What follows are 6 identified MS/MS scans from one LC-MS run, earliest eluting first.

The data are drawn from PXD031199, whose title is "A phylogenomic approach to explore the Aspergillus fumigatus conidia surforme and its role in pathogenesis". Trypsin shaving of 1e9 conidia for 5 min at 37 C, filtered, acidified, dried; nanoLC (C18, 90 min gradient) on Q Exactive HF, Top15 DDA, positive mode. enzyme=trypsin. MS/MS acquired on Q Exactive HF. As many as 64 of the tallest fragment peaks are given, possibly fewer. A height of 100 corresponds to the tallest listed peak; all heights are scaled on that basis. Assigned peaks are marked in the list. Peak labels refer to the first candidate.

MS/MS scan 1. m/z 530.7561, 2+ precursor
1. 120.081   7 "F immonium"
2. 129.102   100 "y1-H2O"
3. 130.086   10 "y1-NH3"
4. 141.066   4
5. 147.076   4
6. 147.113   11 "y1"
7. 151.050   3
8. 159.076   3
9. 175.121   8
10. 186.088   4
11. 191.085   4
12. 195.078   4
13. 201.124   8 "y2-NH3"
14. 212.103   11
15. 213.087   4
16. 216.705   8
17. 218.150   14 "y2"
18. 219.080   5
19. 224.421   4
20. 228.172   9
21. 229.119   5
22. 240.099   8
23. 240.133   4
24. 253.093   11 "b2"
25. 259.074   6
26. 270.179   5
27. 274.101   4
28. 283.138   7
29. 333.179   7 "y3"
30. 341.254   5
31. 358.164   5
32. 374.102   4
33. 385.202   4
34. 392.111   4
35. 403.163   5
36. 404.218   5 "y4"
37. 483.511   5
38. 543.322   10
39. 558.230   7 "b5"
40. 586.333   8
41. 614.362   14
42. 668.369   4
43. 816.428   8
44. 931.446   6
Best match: HDGTFVADAK 99%
Monoisotopic mass: 1059.4985 Da
Mass error: -0.8 ppm
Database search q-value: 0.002
Cleavage: one end was not made by the enzyme

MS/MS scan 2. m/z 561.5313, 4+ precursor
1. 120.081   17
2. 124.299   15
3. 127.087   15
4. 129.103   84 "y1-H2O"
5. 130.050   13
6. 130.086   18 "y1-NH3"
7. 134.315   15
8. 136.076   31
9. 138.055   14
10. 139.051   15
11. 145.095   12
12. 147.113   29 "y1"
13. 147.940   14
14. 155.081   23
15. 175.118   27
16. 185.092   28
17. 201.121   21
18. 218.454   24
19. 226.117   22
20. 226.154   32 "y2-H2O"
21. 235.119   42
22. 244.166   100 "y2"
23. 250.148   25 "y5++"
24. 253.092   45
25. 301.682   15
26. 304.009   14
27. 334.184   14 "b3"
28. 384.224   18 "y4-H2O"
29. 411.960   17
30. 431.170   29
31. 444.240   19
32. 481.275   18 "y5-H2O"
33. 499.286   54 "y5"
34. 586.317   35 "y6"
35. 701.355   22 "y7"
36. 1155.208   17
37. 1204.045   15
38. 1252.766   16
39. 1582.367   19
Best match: VPHDASETARPINGPDSPGTPK 90%
Monoisotopic mass: 2242.0978 Da
Mass error: -0.8 ppm
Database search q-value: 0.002
Cleavage: one end was not made by the enzyme

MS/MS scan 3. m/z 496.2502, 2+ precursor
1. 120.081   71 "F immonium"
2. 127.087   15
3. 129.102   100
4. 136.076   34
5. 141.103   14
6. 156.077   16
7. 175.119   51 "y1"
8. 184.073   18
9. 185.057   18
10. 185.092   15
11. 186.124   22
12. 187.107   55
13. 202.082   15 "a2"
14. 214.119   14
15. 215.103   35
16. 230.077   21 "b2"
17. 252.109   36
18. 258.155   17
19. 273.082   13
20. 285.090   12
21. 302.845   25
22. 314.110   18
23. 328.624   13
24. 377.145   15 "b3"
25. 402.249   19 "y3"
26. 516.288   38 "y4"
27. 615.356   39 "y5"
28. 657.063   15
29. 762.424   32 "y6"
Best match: NDFVNVQR 99%
Monoisotopic mass: 990.4883 Da
Mass error: -2.5 ppm
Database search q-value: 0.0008
Cleavage: one end was not made by the enzyme

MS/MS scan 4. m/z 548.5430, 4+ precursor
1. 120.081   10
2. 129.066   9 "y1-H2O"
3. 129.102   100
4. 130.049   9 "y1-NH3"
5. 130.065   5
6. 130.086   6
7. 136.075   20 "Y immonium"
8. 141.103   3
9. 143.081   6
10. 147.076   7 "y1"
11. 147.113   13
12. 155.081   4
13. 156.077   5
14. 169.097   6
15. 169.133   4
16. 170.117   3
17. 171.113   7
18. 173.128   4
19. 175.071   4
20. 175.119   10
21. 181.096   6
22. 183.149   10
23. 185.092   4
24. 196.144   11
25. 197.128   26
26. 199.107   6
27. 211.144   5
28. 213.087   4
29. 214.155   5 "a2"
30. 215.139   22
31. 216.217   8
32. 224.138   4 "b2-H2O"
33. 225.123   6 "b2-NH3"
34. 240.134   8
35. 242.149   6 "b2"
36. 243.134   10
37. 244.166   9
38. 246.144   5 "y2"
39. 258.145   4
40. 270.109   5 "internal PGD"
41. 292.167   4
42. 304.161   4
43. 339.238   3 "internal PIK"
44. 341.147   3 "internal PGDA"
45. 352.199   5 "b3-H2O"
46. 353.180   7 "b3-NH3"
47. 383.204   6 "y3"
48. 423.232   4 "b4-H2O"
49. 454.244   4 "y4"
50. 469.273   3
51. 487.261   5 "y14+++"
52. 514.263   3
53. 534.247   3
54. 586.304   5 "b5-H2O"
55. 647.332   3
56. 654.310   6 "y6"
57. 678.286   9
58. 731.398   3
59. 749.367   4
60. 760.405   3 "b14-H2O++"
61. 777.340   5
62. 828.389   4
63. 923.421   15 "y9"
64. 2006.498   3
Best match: QLQAYKPTPIKPGDAEAHVQ 90%
Monoisotopic mass: 2190.1433 Da
Mass error: -0.2 ppm
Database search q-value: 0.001
Cleavage: one end was not made by the enzyme

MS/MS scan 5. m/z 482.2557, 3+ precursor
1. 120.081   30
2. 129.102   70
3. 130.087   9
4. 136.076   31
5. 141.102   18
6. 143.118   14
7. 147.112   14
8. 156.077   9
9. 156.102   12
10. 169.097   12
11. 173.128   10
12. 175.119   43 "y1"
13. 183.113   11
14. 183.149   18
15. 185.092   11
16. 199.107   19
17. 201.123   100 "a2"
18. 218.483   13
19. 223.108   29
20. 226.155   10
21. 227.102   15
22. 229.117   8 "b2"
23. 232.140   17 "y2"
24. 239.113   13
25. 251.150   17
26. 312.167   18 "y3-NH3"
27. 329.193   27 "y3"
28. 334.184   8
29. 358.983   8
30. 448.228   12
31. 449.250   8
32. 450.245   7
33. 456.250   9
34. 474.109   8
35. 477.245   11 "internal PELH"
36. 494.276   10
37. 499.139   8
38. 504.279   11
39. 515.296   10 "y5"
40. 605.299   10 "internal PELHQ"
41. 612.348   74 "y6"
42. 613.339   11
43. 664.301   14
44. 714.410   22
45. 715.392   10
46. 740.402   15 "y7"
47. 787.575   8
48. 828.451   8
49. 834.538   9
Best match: DIPELHQPSVPGR 99%
Monoisotopic mass: 1443.7470 Da
Mass error: -1.2 ppm
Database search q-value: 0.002
Cleavage: one end was not made by the enzyme

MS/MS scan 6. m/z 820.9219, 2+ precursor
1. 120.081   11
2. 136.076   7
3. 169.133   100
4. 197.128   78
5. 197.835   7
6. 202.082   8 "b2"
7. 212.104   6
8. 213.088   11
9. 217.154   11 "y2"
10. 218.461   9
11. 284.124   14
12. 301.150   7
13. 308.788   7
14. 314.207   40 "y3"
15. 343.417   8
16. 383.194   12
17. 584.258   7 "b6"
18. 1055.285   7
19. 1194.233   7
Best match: SNPDAVSLEDTVVPVV 85%
Monoisotopic mass: 1639.8305 Da
Mass error: -0.8 ppm
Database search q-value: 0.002
Cleavage: one end was not made by the enzyme